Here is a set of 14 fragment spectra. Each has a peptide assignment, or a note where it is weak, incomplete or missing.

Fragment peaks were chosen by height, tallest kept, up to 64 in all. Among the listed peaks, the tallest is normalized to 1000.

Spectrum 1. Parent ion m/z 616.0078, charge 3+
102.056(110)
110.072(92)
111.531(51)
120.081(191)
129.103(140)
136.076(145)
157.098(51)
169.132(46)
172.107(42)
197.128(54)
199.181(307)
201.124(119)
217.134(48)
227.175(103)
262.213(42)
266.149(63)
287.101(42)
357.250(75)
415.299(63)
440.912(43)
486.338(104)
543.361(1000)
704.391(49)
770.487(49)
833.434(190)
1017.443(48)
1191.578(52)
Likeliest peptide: KLLDYAEAGDNIGALLR(+14.02)
P(correct): 0.40
Fragment annotation:
102.056(110) imm. E
110.072(92) ?
111.531(51) ?
120.081(191) ?
129.103(140) ?
136.076(145) imm. Y
157.098(51) ?
169.132(46) b3-18^2
172.107(42) y1-17
197.128(54) ?
199.181(307) LL-28 internal
201.124(119) ?
217.134(48) ?
227.175(103) LL internal
262.213(42) ?
266.149(63) ?
287.101(42) ?
357.250(75) ?
415.299(63) y3
440.912(43) ?
486.338(104) y4
543.361(1000) y5
704.391(49) b6
770.487(49) y7
833.434(190) b7
1017.443(48) ?
1191.578(52) ?

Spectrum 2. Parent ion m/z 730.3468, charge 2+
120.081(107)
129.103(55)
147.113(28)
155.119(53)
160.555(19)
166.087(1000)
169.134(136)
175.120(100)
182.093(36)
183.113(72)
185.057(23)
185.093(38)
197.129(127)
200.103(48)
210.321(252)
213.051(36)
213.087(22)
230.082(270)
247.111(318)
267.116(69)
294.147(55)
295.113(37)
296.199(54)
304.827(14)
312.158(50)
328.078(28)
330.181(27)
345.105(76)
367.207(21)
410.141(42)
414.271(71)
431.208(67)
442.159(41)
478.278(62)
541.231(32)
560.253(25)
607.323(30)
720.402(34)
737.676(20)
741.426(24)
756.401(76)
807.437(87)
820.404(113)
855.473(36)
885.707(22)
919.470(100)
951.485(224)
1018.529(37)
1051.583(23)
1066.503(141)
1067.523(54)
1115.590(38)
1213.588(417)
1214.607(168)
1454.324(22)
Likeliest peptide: DNDPVVFLEHM(+15.99)K
P(correct): 0.75
Fragment annotation:
120.081(107) imm. F
129.103(55) y1-18
147.113(28) y1
155.119(53) ?
160.555(19) ?
166.087(1000) ?
169.134(136) ?
175.120(100) ?
182.093(36) ?
183.113(72) ?
185.057(23) ?
185.093(38) ?
197.129(127) ?
200.103(48) ?
210.321(252) ?
213.051(36) b2-17
213.087(22) ?
230.082(270) ?
247.111(318) ?
267.116(69) ?
294.147(55) y2
295.113(37) ?
296.199(54) PVV internal
304.827(14) ?
312.158(50) DPV internal
328.078(28) b3-17
330.181(27) ?
345.105(76) b3
367.207(21) y3-64
410.141(42) ?
414.271(71) ?
431.208(67) y3
442.159(41) b4
478.278(62) ?
541.231(32) b5
560.253(25) y4
607.323(30) ?
720.402(34) ?
737.676(20) ?
741.426(24) ?
756.401(76) y6-64
807.437(87) ?
820.404(113) y6
855.473(36) y7-64
885.707(22) ?
919.470(100) y7
951.485(224) ?
1018.529(37) y8
1051.583(23) ?
1066.503(141) ?
1067.523(54) ?
1115.590(38) y9
1213.588(417) y10-17
1214.607(168) ?
1454.324(22) ?

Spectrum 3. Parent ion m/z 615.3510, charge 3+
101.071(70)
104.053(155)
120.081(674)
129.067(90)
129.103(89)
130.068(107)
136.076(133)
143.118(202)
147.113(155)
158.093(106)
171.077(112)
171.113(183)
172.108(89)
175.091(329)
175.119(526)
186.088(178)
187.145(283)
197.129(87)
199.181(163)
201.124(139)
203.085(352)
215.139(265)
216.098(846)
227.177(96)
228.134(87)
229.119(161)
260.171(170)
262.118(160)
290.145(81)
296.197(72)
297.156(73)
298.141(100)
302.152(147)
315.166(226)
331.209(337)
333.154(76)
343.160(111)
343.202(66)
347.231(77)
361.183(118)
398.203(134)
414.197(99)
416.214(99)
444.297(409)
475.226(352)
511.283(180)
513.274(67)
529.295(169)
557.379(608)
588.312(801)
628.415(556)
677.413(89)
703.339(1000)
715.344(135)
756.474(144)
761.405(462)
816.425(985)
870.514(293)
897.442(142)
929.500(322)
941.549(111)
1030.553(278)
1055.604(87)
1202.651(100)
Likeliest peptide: TNVTLIFNANQALLAAR(+14.02)
P(correct): 0.45
Fragment annotation:
101.071(70) imm. Q
104.053(155) ?
120.081(674) imm. F
129.067(90) ?
129.103(89) ?
130.068(107) ?
136.076(133) ?
143.118(202) ?
147.113(155) ?
158.093(106) ?
171.077(112) ?
171.113(183) ?
172.108(89) y1-17
175.091(329) ?
175.119(526) ?
186.088(178) ?
187.145(283) ?
197.129(87) ?
199.181(163) ?
201.124(139) ?
203.085(352) ?
215.139(265) ?
216.098(846) b2
227.177(96) ?
228.134(87) ?
229.119(161) ?
260.171(170) y2
262.118(160) ?
290.145(81) ?
296.197(72) ?
297.156(73) b3-18
298.141(100) b3-17
302.152(147) ?
315.166(226) b3
331.209(337) y3
333.154(76) FNA internal
343.160(111) ?
343.202(66) ?
347.231(77) ?
361.183(118) ?
398.203(134) b4-18
414.197(99) ?
416.214(99) b4
444.297(409) y4
475.226(352) ?
511.283(180) b5-18
513.274(67) ?
529.295(169) b5
557.379(608) y5
588.312(801) ?
628.415(556) y6
677.413(89) ?
703.339(1000) ?
715.344(135) ?
756.474(144) y7
761.405(462) ?
816.425(985) ?
870.514(293) y8
897.442(142) ?
929.500(322) ?
941.549(111) y9
1030.553(278) ?
1055.604(87) y10
1202.651(100) y11

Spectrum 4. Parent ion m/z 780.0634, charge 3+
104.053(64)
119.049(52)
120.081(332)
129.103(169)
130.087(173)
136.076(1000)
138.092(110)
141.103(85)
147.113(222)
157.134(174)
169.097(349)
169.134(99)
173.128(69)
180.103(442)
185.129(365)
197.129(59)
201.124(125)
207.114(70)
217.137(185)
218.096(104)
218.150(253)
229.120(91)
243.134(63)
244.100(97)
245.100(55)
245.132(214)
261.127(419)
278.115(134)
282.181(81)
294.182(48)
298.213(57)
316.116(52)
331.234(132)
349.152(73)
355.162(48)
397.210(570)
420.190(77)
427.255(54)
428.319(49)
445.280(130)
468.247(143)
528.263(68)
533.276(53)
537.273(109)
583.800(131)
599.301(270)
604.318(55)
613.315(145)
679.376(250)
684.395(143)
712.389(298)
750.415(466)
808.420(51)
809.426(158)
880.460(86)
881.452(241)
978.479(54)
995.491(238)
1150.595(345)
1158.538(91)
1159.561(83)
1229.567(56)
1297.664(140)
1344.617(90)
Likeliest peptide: IALEEGVPAIDAYNMASFNIAK as its M+1 isotope
P(correct): 0.99
Modifications: none | Elemental formula: C105H165N25O33S
Fragment annotation:
104.053(64) imm. M
119.049(52) ?
120.081(332) imm. F
129.103(169) y1-18
130.087(173) y1-17
136.076(1000) imm. Y
138.092(110) ?
141.103(85) PA-28 internal
147.113(222) y1
157.134(174) a2
169.097(349) PA internal
169.134(99) VP-28 internal
173.128(69) ?
180.103(442) ?
185.129(365) b2
197.129(59) VP internal
201.124(125) y2-17
207.114(70) ?
217.137(185) ?
218.096(104) ?
218.150(253) y2
229.120(91) ID internal
243.134(63) LE internal
244.100(97) ?
245.100(55) ?
245.132(214) ?
261.127(419) ?
278.115(134) YN internal
282.181(81) PAI internal
294.182(48) ?
298.213(57) b3
316.116(52) EEG internal
331.234(132) y3
349.152(73) AYN internal
355.162(48) ?
397.210(570) PAID internal
420.190(77) ASFN internal
427.255(54) b4
428.319(49) ?
445.280(130) y4
468.247(143) PAIDA internal
528.263(68) ?
533.276(53) ?
537.273(109) ?
583.800(131) ?
599.301(270) ?
604.318(55) ?
613.315(145) b6
679.376(250) y6
684.395(143) a7
712.389(298) b7
750.415(466) y7
808.420(51) ?
809.426(158) ?
880.460(86) ?
881.452(241) y8
978.479(54) y9-17
995.491(238) y9
1150.595(345) ?
1158.538(91) ?
1159.561(83) ?
1229.567(56) ?
1297.664(140) ?
1344.617(90) y12

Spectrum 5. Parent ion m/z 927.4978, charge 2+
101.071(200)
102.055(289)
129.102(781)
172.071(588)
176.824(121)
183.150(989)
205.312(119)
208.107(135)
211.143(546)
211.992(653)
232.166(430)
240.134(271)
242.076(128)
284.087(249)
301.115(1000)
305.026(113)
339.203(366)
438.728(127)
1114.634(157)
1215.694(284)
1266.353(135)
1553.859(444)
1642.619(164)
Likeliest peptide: NGEPIQTGDLLLEIEK(+14.02)A
P(correct): 0.20
Could also be: NGEPIQTGDLLLE(+14.02)IEKA 0.05; NGEPIQTGDLLLEIE(+14.02)KA 0.05
Fragment annotation for the first candidate:
101.071(200) imm. Q
102.055(289) imm. E
129.102(781) ?
172.071(588) b2
176.824(121) ?
183.150(989) ?
205.312(119) ?
208.107(135) ?
211.143(546) ?
211.992(653) ?
232.166(430) y2
240.134(271) ?
242.076(128) ?
284.087(249) b3-17
301.115(1000) b3
305.026(113) ?
339.203(366) PIQ internal
438.728(127) ?
1114.634(157) y10
1215.694(284) y11
1266.353(135) ?
1553.859(444) y14
1642.619(164) ?

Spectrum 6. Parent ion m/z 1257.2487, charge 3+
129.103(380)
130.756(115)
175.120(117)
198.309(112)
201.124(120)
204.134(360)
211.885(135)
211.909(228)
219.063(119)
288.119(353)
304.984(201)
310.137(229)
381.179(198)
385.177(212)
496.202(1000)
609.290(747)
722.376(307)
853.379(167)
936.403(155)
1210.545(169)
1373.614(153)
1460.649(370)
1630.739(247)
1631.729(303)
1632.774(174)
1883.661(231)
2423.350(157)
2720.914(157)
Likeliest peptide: unassigned

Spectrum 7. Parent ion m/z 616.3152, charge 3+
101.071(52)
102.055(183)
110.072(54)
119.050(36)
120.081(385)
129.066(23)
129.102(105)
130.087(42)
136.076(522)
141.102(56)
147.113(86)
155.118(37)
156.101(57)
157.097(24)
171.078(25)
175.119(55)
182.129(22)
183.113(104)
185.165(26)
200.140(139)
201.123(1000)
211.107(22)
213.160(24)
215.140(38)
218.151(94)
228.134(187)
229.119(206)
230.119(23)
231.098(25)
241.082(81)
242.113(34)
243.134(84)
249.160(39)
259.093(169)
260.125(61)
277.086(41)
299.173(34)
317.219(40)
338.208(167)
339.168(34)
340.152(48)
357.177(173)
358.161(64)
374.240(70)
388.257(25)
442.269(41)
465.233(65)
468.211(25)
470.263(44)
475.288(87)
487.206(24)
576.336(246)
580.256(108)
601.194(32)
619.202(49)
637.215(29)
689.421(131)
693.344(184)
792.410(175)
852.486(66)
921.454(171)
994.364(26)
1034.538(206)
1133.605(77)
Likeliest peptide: DIEEVQVLEVIDH(+15.99)HR
P(correct): 0.40
Could also be: DIEEVQVLEVIDHH(+15.99)R 0.35
Fragment annotation for the first candidate:
101.071(52) imm. Q
102.055(183) imm. E
110.072(54) imm. H
119.050(36) ?
120.081(385) ?
129.066(23) ?
129.102(105) ?
130.087(42) ?
136.076(522) ?
141.102(56) ?
147.113(86) ?
155.118(37) ?
156.101(57) ?
157.097(24) ?
171.078(25) ?
175.119(55) y1
182.129(22) ?
183.113(104) ?
185.165(26) ?
200.140(139) ?
201.123(1000) a2
211.107(22) b2-18
213.160(24) ?
215.140(38) ?
218.151(94) ?
228.134(187) ?
229.119(206) b2
230.119(23) ?
231.098(25) ?
241.082(81) ?
242.113(34) ?
243.134(84) ?
249.160(39) ?
259.093(169) ?
260.125(61) ?
277.086(41) ?
299.173(34) ?
317.219(40) ?
338.208(167) ?
339.168(34) EVQ-18 internal
340.152(48) b3-18
357.177(173) EVQ internal
358.161(64) b3
374.240(70) ?
388.257(25) ?
442.269(41) ?
465.233(65) y3
468.211(25) ?
470.263(44) QVLE internal
475.288(87) ?
487.206(24) b4
576.336(246) ?
580.256(108) y4
601.194(32) ?
619.202(49) ?
637.215(29) ?
689.421(131) ?
693.344(184) y5
792.410(175) y6
852.486(66) ?
921.454(171) y7
994.364(26) ?
1034.538(206) y8
1133.605(77) y9

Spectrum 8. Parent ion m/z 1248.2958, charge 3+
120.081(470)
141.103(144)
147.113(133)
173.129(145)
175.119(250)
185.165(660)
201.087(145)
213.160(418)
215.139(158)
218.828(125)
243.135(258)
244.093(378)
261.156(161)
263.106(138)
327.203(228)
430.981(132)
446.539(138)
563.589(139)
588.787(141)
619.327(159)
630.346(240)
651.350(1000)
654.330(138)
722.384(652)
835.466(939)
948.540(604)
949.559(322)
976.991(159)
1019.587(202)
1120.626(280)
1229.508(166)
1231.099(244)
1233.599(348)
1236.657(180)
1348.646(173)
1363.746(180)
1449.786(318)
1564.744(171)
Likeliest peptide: IVNEETNEELIRYDLAEDFSIETAIIAGE(+14.02)LYR
P(correct): 0.35
Fragment annotation:
120.081(470) imm. F
141.103(144) ?
147.113(133) ?
173.129(145) ?
175.119(250) y1
185.165(660) a2
201.087(145) AE internal
213.160(418) b2
215.139(158) EL-28 internal
218.828(125) ?
243.135(258) EL internal
244.093(378) NE internal
261.156(161) ?
263.106(138) ?
327.203(228) b3
430.981(132) ?
446.539(138) ?
563.589(139) ?
588.787(141) ?
619.327(159) ?
630.346(240) ?
651.350(1000) y5
654.330(138) ?
722.384(652) y6
835.466(939) y7
948.540(604) y8
949.559(322) ?
976.991(159) ?
1019.587(202) y9
1120.626(280) y10
1229.508(166) ?
1231.099(244) ?
1233.599(348) ?
1236.657(180) ?
1348.646(173) ?
1363.746(180) ?
1449.786(318) y13
1564.744(171) ?

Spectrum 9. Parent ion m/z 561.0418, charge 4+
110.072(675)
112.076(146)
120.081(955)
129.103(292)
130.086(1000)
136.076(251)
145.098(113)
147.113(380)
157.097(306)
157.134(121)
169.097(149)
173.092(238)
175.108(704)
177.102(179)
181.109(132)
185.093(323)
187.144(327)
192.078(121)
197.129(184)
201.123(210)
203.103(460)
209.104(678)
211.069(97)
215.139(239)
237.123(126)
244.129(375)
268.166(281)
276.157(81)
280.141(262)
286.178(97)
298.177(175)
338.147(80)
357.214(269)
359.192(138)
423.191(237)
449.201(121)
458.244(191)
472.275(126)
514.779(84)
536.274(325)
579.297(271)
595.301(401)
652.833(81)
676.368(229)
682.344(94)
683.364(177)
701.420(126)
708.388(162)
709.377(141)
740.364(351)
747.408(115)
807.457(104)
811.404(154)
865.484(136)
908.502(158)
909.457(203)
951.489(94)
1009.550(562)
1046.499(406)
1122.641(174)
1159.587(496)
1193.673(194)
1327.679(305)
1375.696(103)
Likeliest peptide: RRGESLSIEEFAALSN(+0.98)GLYK
P(correct): 0.65
Fragment annotation:
110.072(675) ?
112.076(146) ?
120.081(955) imm. F
129.103(292) y1-18
130.086(1000) y1-17
136.076(251) imm. Y
145.098(113) ?
147.113(380) y1
157.097(306) ?
157.134(121) ?
169.097(149) ?
173.092(238) ?
175.108(704) ?
177.102(179) ?
181.109(132) ?
185.093(323) ?
187.144(327) ?
192.078(121) ?
197.129(184) ?
201.123(210) ?
203.103(460) ?
209.104(678) ?
211.069(97) ?
215.139(239) ?
237.123(126) ?
244.129(375) ?
268.166(281) ?
276.157(81) ?
280.141(262) ?
286.178(97) ?
298.177(175) ?
338.147(80) ?
357.214(269) ?
359.192(138) ?
423.191(237) ?
449.201(121) N(+0.98)GLY internal
458.244(191) ?
472.275(126) ?
514.779(84) b9^2
536.274(325) ?
579.297(271) b10^2
595.301(401) y5
652.833(81) b11^2
676.368(229) ?
682.344(94) y6
683.364(177) ?
701.420(126) ?
708.388(162) ?
709.377(141) ?
740.364(351) ?
747.408(115) ?
807.457(104) ?
811.404(154) ?
865.484(136) ?
908.502(158) ?
909.457(203) ?
951.489(94) ?
1009.550(562) ?
1046.499(406) ?
1122.641(174) ?
1159.587(496) ?
1193.673(194) ?
1327.679(305) ?
1375.696(103) b12

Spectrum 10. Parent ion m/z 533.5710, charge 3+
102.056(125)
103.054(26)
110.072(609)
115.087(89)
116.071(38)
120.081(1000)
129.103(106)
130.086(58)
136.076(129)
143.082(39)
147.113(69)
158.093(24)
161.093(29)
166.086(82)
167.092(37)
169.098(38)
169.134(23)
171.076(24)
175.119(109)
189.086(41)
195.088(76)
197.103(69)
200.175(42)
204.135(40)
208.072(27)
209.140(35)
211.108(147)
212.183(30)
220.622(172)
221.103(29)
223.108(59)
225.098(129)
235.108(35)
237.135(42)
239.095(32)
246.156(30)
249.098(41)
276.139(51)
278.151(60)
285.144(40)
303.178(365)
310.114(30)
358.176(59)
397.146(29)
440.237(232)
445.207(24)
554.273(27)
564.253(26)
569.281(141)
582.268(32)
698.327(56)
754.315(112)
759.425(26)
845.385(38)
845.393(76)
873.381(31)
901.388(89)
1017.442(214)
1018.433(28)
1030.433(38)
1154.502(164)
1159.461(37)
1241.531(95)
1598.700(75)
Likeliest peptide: LN(-17.03)FSHGDFEEHGAR
P(correct): 0.75
Fragment annotation:
102.056(125) imm. E
103.054(26) ?
110.072(609) imm. H
115.087(89) ?
116.071(38) ?
120.081(1000) imm. F
129.103(106) ?
130.086(58) ?
136.076(129) ?
143.082(39) ?
147.113(69) ?
158.093(24) y1-17
161.093(29) ?
166.086(82) ?
167.092(37) HG-28 internal
169.098(38) ?
169.134(23) ?
171.076(24) ?
175.119(109) y1
189.086(41) ?
195.088(76) HG internal
197.103(69) SH-28 internal
200.175(42) ?
204.135(40) ?
208.072(27) ?
209.140(35) ?
211.108(147) b2
212.183(30) ?
220.622(172) y4^2
221.103(29) ?
223.108(59) ?
225.098(129) SH internal
235.108(35) FS internal
237.135(42) ?
239.095(32) ?
246.156(30) y2
249.098(41) ?
276.139(51) y5-18^2
278.151(60) ?
285.144(40) y5^2
303.178(365) y3
310.114(30) HGD internal
358.176(59) b3
397.146(29) SHGD internal
440.237(232) y4
445.207(24) b4
554.273(27) a5
564.253(26) b5-18
569.281(141) y5
582.268(32) b5
698.327(56) y6
754.315(112) b7
759.425(26) ?
845.385(38) ?
845.393(76) y7
873.381(31) ?
901.388(89) b8
1017.442(214) y9
1018.433(28) ?
1030.433(38) b9
1154.502(164) y10
1159.461(37) b10
1241.531(95) y11
1598.700(75) p

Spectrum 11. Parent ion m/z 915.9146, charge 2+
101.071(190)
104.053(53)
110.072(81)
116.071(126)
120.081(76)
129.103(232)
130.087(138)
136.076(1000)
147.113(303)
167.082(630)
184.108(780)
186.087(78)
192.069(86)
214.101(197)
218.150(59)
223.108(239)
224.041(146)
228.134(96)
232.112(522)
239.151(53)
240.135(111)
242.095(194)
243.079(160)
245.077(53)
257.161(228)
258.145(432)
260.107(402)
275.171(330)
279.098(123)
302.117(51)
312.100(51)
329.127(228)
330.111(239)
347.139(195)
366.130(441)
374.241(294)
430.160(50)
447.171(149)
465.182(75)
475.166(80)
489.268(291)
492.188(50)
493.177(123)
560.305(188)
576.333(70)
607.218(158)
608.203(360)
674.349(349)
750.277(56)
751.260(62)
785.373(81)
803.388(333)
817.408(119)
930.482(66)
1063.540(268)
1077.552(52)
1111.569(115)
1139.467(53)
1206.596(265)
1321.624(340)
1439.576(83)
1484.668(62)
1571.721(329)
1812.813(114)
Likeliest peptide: QMSYDE(+14.02)FLENADVQK
P(correct): 0.90
Modifications: methylation on E6 | Elemental formula: C79H119N19O29S | Precursor error: +0.3 ppm
Fragment annotation:
101.071(190) a1
104.053(53) imm. M
110.072(81) ?
116.071(126) ?
120.081(76) imm. F
129.103(232) y1-18
130.087(138) y1-17
136.076(1000) imm. Y
147.113(303) y1
167.082(630) ?
184.108(780) ?
186.087(78) NA internal
192.069(86) ?
214.101(197) ?
218.150(59) ?
223.108(239) ?
224.041(146) ?
228.134(96) VQ internal
232.112(522) a2
239.151(53) ?
240.135(111) ?
242.095(194) b2-18
243.079(160) b2-17
245.077(53) ?
257.161(228) y2-18
258.145(432) y2-17
260.107(402) b2
275.171(330) y2
279.098(123) YD internal
302.117(51) ?
312.100(51) ?
329.127(228) b3-18
330.111(239) b3-17
347.139(195) b3
366.130(441) SYD internal
374.241(294) y3
430.160(50) ENAD internal
447.171(149) ?
465.182(75) ?
475.166(80) ?
489.268(291) y4
492.188(50) b4-18
493.177(123) b4-17
560.305(188) y5
576.333(70) ?
607.218(158) b5-18
608.203(360) b5-17
674.349(349) y6
750.277(56) b6-18
751.260(62) b6-17
785.373(81) y7-18
803.388(333) y7
817.408(119) ?
930.482(66) ?
1063.540(268) y9
1077.552(52) ?
1111.569(115) ?
1139.467(53) b9-18
1206.596(265) y10
1321.624(340) y11
1439.576(83) b12-18
1484.668(62) ?
1571.721(329) y13
1812.813(114) ?

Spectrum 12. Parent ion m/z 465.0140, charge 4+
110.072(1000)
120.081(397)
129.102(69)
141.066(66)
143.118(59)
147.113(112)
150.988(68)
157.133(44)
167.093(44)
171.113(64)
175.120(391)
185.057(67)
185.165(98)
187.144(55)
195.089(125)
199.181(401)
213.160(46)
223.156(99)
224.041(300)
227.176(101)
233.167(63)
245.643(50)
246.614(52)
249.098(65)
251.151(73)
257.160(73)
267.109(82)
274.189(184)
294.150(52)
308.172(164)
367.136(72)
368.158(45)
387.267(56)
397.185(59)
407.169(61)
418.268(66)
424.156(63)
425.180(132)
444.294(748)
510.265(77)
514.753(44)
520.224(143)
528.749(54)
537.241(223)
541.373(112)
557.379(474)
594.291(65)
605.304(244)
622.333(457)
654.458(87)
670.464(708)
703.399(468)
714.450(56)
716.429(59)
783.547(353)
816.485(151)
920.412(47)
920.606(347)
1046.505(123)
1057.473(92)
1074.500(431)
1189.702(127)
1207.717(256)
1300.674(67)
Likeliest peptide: LGHNN(+0.98)IGTEHILLGLVR
P(correct): 0.50
Could also be: LGHN(+0.98)NIGTEHILLGLVR 0.45
Fragment annotation for the first candidate:
110.072(1000) imm. H
120.081(397) ?
129.102(69) ?
141.066(66) ?
143.118(59) a2
147.113(112) ?
150.988(68) ?
157.133(44) ?
167.093(44) GH-28 internal
171.113(64) b2
175.120(391) y1
185.057(67) ?
185.165(98) LV-28 internal
187.144(55) ?
195.089(125) GH internal
199.181(401) IL-28 internal
213.160(46) LV internal
223.156(99) HI-28 internal
224.041(300) ?
227.176(101) IL internal
233.167(63) ?
245.643(50) ?
246.614(52) ?
249.098(65) EH-18 internal
251.151(73) HI internal
257.160(73) y2-17
267.109(82) EH internal
274.189(184) y2
294.150(52) ?
308.172(164) b3
367.136(72) HNN(+0.98) internal
368.158(45) TEH internal
387.267(56) ?
397.185(59) ?
407.169(61) ?
418.268(66) ?
424.156(63) GHNN(+0.98) internal
425.180(132) GTEH internal
444.294(748) y4
510.265(77) ?
514.753(44) ?
520.224(143) ?
528.749(54) b10-18^2
537.241(223) b5
541.373(112) ?
557.379(474) y5
594.291(65) b11^2
605.304(244) ?
622.333(457) ?
654.458(87) ?
670.464(708) y6
703.399(468) ?
714.450(56) ?
716.429(59) ?
783.547(353) y7
816.485(151) ?
920.412(47) b9-17
920.606(347) y8
1046.505(123) a10
1057.473(92) b10-17
1074.500(431) b10
1189.702(127) y11-18
1207.717(256) y11
1300.674(67) b12

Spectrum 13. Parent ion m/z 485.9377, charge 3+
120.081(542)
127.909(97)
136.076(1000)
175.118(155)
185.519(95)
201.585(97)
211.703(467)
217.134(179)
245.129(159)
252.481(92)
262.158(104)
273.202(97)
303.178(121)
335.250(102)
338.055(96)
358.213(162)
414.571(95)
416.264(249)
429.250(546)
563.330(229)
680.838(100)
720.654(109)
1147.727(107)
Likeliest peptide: PFLAIYSTFLQR
P(correct): 0.99
Modifications: none | Elemental formula: C71H106N16O17 | Precursor error: -0.6 ppm
Fragment annotation:
120.081(542) imm. F
127.909(97) ?
136.076(1000) imm. Y
175.118(155) y1
185.519(95) ?
201.585(97) ?
211.703(467) ?
217.134(179) a2
245.129(159) b2
252.481(92) ?
262.158(104) ?
273.202(97) ?
303.178(121) y2
335.250(102) ?
338.055(96) ?
358.213(162) b3
414.571(95) ?
416.264(249) y3
429.250(546) b4
563.330(229) y4
680.838(100) ?
720.654(109) ?
1147.727(107) ?

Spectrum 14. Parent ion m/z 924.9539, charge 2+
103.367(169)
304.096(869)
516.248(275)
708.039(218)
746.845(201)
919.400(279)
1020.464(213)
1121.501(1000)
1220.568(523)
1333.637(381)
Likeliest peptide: not identified

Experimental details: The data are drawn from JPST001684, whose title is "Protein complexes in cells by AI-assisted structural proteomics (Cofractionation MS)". The sample comes from Bacillus subtilis subsp. subtilis str. 168. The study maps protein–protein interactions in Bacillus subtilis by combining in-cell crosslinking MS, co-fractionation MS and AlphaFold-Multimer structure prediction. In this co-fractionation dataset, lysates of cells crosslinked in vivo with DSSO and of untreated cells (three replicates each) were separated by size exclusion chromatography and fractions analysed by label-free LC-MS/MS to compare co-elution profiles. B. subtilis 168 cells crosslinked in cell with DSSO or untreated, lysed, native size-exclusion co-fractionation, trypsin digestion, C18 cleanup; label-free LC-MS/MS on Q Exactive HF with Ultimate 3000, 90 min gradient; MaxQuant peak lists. The peptides result from digestion with trypsin.